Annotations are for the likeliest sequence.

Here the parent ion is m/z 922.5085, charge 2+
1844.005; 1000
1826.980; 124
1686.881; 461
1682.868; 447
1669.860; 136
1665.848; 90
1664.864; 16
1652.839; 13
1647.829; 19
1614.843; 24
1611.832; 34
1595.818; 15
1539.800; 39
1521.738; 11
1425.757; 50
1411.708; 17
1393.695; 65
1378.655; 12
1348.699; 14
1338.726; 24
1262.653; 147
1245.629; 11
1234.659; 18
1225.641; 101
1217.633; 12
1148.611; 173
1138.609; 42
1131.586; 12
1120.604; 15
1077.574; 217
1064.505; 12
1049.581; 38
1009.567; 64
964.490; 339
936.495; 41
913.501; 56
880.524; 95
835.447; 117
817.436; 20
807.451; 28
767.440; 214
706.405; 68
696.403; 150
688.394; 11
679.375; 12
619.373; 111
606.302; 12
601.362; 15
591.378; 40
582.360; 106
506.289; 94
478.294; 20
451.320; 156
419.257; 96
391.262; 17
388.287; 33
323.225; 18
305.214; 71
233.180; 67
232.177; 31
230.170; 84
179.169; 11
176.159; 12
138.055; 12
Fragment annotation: tag ion 305.214, a1 391.262, b1 419.257, y1 451.320, a2 478.294, b2 506.289, y2 582.360, a3 591.378, b3-H2O 601.362, b3 619.373, y3-NH3 679.375, b4-H2O 688.394, y3 696.403, b4 706.405, y4 767.440, a5 807.451, b5-H2O 817.436, b5 835.447, y5 880.524, p-H2O(2+) 913.501, a6 936.495, b6 964.490, y6 1009.567, a7 1049.581, b7 1077.574, y7-H2O 1120.604, b8-NH3 1131.586, y7 1138.609, b8 1148.611, y8 1225.641, a9 1234.659, b9-NH3 1245.629, b9 1262.653, y9 1338.726, b10 1393.695, y10 1425.757, p 1844.005
Sequence: [TMTpro]-NSLSEEIANMK[TMTpro] (confidence 99%)
Mods: a TMTpro tag on the N-terminus and a TMTpro tag on K11
Chemical formula: C66[13C]14H136N16[15N]4O26S
Intensity explained: 69%
Cleavages seen: 10 of 10
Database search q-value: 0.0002
Observed mass: 1843.002 Da
Order not shown by the fragments: none

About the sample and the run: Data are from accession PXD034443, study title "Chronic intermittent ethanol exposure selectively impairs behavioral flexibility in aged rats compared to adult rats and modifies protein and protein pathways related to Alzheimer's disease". Sample from Rattus norvegicus. Sample details: material: hippocampus; time: aged (70 weeks old at start); tmt mix: ethanol gavage and water gavage rats; fraction: 24. Digest: trypsin. MS instrument: Q Exactive HF.